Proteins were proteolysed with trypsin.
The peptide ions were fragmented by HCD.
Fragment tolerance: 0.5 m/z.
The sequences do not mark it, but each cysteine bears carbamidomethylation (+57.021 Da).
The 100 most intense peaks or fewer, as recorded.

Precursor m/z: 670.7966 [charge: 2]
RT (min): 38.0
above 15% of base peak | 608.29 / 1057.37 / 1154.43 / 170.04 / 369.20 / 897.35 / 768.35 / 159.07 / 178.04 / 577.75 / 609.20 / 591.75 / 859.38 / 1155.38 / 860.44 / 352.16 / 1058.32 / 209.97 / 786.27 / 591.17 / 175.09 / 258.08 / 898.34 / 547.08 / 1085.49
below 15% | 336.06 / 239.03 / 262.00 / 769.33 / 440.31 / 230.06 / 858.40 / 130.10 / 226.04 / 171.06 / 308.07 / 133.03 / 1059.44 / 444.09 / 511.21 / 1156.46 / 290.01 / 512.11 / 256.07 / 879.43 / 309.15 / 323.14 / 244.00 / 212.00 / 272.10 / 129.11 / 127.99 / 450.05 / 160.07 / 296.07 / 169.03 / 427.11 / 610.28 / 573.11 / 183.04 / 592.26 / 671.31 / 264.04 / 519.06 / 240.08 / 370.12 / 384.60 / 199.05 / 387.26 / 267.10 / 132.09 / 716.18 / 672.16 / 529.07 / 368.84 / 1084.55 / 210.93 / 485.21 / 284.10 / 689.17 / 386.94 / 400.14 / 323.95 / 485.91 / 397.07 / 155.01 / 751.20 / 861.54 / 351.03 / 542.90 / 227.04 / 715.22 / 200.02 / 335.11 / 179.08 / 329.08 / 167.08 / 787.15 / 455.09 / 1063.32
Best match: WPCECPAAPPR (99%)
PTMs: only the fixed ones
Chemical formula: C58H85N17O16S2
Error: -1.1 ppm
Matched intensity: 46%
Bond coverage: 10 of 10
Precursor neutral mass: 1339.579 Da
Assigned peaks: y6 608.29, y9 1057.37, y10 1154.43, y3 369.20, y8 897.35, y7 768.35, y10(2+) 577.75, y6 13C 609.20, y10 13C 1155.38, y3-NH3 352.16, y9 13C 1058.32, y1 175.09, y8 13C 898.34, y7 13C 769.33, y4 440.31, b3 444.09, y5 511.21, a2 256.07, y2 272.10, b4 573.11, y3 13C 370.12, y7(2+) 384.60, b2 284.10, b5-H2O 715.22